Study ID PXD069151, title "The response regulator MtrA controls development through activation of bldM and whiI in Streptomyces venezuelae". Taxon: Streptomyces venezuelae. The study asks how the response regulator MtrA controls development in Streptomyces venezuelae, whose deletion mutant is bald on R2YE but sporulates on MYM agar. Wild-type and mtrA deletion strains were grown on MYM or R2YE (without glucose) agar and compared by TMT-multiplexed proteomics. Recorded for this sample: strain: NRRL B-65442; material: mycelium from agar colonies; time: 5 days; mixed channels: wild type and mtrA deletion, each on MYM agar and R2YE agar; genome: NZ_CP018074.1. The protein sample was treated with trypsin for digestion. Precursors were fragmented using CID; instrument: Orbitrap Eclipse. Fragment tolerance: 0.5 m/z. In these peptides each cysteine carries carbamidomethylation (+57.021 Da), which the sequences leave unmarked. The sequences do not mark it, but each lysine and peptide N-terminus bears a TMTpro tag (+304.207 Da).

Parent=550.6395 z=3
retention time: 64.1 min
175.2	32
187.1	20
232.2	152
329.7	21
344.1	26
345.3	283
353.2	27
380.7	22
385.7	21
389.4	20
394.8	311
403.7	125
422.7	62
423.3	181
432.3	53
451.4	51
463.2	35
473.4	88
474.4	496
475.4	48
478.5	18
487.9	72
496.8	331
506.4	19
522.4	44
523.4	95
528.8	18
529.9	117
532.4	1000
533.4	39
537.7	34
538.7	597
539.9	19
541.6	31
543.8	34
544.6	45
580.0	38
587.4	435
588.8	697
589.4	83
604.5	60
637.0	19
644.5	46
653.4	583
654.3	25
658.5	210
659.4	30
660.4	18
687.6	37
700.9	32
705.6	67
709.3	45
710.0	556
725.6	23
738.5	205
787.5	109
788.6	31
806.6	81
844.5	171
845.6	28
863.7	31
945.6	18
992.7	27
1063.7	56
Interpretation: VAETTGEALELGR, fairly confident; VAETTGEALEIGR, doubtful
Leucine and isoleucine cannot be told apart here.
Modifications: only the fixed ones | Mass error: +0.6 ppm | Matched intensity: 72% | Stretches of unproven order: V1-E3
Peaks accounted for (top candidate):
mz,ion
175.2,y1
232.2,y2
329.7,y6^2
345.3,y3
432.3,b6^2
473.4,y9^2
474.4,y4
487.9,b7-18^2
496.8,b7^2
523.4,b8-18^2
532.4,b8^2
587.4,y5
588.8,b9^2 or y11^2
604.5,b3
644.5,b10-18^2
653.4,b10^2
658.5,y6
659.4,y6 M+1
687.6,b4-18
705.6,b4
710.0,b11^2
738.5,b12^2
787.5,y7
806.6,b5
844.5,y8
863.7,b6
945.6,y9
992.7,b7
1063.7,b8